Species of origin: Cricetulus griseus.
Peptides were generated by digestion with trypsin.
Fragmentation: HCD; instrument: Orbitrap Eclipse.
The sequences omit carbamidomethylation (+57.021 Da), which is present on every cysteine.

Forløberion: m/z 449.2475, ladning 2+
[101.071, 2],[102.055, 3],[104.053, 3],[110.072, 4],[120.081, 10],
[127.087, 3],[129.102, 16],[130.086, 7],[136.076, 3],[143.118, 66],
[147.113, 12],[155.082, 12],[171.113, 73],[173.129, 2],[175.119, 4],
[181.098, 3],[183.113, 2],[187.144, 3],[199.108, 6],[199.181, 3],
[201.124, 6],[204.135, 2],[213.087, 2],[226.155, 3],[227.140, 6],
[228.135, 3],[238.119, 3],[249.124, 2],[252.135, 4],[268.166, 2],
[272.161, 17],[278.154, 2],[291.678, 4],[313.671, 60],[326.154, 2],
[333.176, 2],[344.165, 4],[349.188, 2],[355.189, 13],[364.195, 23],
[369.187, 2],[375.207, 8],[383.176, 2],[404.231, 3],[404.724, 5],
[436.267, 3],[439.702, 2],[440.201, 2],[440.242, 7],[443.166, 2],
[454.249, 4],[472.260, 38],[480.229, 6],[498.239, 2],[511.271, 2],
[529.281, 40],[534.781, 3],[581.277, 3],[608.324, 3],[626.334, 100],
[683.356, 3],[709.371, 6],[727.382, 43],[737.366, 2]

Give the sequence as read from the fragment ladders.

The precursor, m/z 449.2475 with charge state 2+, has neutral mass 896.480 Da.

Start at 19.018 (water plus a proton) and follow the y series from the C-terminus:
y1 147.113: +128.095 = K
y2 278.154: +131.041 = M
y3 375.207: +97.053 = P
y4 472.260: +97.053 = P
y5 529.281: +57.021 = G
y6 626.334: +97.053 = P
y7 727.382: +101.048 = T
Difference between MH+ and the last y ion: 170.11 = a gap, perhaps A + V, or G + L/I

Take a proton (1.007) as the start and read the b series from the N-terminus:
b2 171.113: +170.106 = a gap, perhaps A + V, or G + L/I
b3 272.161: +101.048 = T

Result: <gap 170.106>TPGPPMK, incomplete where a mass is shown.

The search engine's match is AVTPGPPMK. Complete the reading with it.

Gap 170.106 -> AV (170.106)
Peptide mass: 896.479 Da (calculated).

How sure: 0.99
Peak annotations:
104.053  M immonium
127.087  int. PG-CO
129.102  y1-H2O
130.086  y1-NH3
143.118  a2
147.113  y1
155.082  int. PG
171.113  b2
173.129  int. VT-CO
181.098  int. TP-H2O
183.113  int. VT-H2O
199.108  int. TP
201.124  int. VT
252.135  int. PGP
272.161  b3
278.154  y2
313.671  y6²⁺
326.154  int. PPM
349.188  int. PGPP
355.189  y7-H2O²⁺
364.195  y7²⁺
375.207  y3
383.176  int. GPPM
404.724  y8-H2O²⁺
440.242  precursor-H2O²⁺
454.249  y4-H2O
472.260  y4
480.229  int. PGPPM
529.281  y5
626.334  y6
709.371  y7-H2O
727.382  y7